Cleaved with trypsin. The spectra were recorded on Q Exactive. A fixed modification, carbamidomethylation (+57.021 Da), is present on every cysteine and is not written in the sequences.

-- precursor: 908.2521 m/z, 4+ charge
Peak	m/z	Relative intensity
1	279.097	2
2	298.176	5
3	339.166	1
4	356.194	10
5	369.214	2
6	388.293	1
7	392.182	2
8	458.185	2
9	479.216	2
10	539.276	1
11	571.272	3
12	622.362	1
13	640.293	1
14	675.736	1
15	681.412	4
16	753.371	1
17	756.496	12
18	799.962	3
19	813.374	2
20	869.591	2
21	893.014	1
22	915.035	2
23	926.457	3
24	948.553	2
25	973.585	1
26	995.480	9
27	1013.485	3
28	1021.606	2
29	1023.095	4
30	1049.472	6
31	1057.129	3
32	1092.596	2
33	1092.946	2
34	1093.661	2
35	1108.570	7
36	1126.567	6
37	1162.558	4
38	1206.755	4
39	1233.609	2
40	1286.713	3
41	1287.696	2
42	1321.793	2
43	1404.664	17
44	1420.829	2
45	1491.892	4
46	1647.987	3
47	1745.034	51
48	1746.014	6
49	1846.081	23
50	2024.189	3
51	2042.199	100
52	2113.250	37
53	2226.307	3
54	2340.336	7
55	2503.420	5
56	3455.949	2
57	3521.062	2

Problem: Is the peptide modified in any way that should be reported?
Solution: No reportable modification.

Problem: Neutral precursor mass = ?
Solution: The calculation (m/z − 1.00728) × 4 returns 3628.979 Da.

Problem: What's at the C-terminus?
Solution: That is lysine (K).

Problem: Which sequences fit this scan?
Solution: NQLPSGSELSLYDIAPVTPGVAVDLSHIPTAVKIK
How sure: 0.99

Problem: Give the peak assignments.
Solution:
YD internal: 279.10
LPS internal: 298.18
b3-NH3: 339.17
b3: 356.19
APVT internal: 369.21
y3: 388.29
LYD internal: 392.18
PSGSE internal: 458.19
SLYD internal: 479.22
PSGSEL internal: 571.27
y20³⁺: 681.41
y7: 756.50
b8: 813.37
y8: 869.59
y18-NH3²⁺: 915.04
b9: 926.46
b10-H2O: 995.48
b10: 1013.49
y20²⁺: 1021.61
y21²⁺: 1057.13
y10: 1093.66
b11-H2O: 1108.57
b11: 1126.57
y11: 1206.76
y12: 1321.79
b13: 1404.66
y14: 1491.89
y16: 1647.99
y17: 1745.03
y18: 1846.08
y20-H2O: 2024.19
y20: 2042.20
y21: 2113.25
y22: 2226.31

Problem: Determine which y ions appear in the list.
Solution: y3, y7, y8, y10, y11, y12, y14, y16, y17, y18, y20, y21 and y22.

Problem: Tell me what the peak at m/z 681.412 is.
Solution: The peak at m/z 681.412 comes from y20³⁺, that is, the last 20 residues (PVTPGVAVDLSHIPTAVKIK), charge 3+.

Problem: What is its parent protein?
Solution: Malate dehydrogenase (mdh, P25077, Salmonella typhimurium), residues 22 to 56; the same sequence is also encoded elsewhere (other genes: 4).